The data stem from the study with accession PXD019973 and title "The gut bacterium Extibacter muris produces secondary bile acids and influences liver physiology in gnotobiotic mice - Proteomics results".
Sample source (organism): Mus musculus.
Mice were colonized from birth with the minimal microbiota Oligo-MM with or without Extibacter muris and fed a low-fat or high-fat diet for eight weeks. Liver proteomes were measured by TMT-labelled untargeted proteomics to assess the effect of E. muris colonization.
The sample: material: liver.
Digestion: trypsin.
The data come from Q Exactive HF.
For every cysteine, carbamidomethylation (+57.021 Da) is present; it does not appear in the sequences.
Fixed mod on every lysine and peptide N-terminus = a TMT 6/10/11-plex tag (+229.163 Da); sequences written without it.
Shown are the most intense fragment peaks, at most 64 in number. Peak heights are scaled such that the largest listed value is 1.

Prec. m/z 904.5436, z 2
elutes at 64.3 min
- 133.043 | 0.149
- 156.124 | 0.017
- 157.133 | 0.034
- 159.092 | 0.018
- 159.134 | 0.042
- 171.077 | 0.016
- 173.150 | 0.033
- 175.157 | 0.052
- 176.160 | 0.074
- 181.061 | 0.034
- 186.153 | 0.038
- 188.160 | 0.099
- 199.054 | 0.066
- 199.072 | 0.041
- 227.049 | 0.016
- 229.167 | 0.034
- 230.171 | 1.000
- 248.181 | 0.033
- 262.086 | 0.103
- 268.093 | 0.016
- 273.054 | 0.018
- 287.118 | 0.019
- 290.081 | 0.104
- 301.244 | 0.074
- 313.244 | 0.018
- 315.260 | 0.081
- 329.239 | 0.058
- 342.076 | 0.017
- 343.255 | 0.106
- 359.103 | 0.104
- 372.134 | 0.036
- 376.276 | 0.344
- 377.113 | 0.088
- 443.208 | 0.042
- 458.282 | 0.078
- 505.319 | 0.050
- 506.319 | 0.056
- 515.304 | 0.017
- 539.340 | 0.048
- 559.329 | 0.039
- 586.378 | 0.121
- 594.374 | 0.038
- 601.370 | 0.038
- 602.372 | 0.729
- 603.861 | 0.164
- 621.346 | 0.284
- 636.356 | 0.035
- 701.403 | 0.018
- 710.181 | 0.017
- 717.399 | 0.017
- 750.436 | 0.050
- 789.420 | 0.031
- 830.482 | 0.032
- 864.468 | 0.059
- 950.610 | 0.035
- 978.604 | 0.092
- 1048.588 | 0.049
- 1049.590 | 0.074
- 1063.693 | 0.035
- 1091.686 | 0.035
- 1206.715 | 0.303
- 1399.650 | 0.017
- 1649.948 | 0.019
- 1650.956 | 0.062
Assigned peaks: 376.276 y1; 505.319 y2; 602.372 y3; 717.399 y4; 830.482 y5; 594.374 y6++; 343.255 b1; 506.319 b2; 621.346 b3; 978.604 b4; 1091.686 b5; 1206.715 b6; 603.861 b6++; 315.260 a1; 950.610 a4; 1063.693 a5; 586.378 internal-DKI; 636.356 internal-YDK; 701.403 internal-DKID; 230.171 cleaved tag
Rank 1: LYDKIDPEK (near certain)
Molecular formula: C75[13C]12H141N14[15N]3O23
Explained intensity: 63%
Backbone bonds with an ion: 8 of 8
Protein's organism: Mus musculus
Observed mass: 1807.073 Da